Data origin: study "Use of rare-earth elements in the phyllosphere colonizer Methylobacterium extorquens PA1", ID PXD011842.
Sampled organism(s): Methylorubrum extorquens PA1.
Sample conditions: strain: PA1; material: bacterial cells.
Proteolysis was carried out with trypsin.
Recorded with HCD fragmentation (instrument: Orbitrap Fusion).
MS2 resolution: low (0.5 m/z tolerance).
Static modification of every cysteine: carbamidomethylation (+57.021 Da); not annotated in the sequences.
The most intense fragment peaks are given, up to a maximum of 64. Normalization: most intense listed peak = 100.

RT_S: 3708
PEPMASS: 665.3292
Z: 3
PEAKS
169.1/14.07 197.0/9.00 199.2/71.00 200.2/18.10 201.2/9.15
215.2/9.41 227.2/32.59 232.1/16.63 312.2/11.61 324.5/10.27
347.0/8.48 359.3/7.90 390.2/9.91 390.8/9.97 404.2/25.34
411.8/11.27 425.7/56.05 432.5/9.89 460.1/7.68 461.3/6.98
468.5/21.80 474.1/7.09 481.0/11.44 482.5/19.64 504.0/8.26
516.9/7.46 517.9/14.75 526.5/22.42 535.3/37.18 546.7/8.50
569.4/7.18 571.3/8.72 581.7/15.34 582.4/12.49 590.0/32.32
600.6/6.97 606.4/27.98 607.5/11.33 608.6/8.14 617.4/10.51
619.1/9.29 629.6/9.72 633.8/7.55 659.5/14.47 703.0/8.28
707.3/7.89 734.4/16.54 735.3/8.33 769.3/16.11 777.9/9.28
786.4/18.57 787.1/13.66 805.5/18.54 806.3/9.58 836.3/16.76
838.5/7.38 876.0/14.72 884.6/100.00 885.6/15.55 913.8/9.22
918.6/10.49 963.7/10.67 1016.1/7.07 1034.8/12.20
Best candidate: ILPVDSEHNALAQAMGDGR [99%]
PTMs: none
Elemental formula: C83H136N26O29S
Theoretical neutral mass: 1992.9687 Da
Error: -1.5 ppm
Intensity explained: 46%
Bonds covered: 10 of 18
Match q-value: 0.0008
Peaks accounted for: 232.1: y2, 404.2: y4, 535.3: y5, 606.4: y6, 734.4: y7, 805.5: y8, 918.6: y9, 460.1: y9++, 786.4: y15++, 836.3: y16++, 884.6: y17++, 590.0: y17+++, 227.2: b2, 215.2: y2-NH3, 199.2: a2, 659.5: precursor-H2O+++, 735.3: y7 iso1, 806.3: y8 iso1